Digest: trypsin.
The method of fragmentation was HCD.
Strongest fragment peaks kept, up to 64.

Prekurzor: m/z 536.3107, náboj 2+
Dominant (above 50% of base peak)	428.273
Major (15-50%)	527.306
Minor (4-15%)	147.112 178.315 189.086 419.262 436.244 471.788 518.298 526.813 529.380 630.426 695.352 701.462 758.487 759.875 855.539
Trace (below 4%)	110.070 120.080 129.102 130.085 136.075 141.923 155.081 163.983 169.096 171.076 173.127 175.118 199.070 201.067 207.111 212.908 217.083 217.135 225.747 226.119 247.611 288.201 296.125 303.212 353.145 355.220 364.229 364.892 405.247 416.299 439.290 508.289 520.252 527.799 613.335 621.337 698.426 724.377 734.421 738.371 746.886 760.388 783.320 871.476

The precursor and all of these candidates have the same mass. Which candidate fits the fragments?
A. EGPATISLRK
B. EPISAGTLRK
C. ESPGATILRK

It is C, ESPGATILRK.

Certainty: almost certain, 99%
Fragment ions:
mz,ion
129.102,y(1)-H2O
130.085,y(1)-NH3
147.112,y(1)
155.081,internal-PG
189.086,a(2)
199.070,b(2)-H2O
217.083,b(2)
226.119,internal-PGA
296.125,b(3)-H2O
303.212,y(2)
353.145,b(4)-H2O
416.299,y(3)
419.262,y(8)-H2O 2+
428.273,y(8) 2+
471.788,y(9) 2+
527.306,precursor-H2O 2+
527.799,precursor-NH3 2+
529.380,y(4)
630.426,y(5)
701.462,y(6)
758.487,y(7)
855.539,y(8)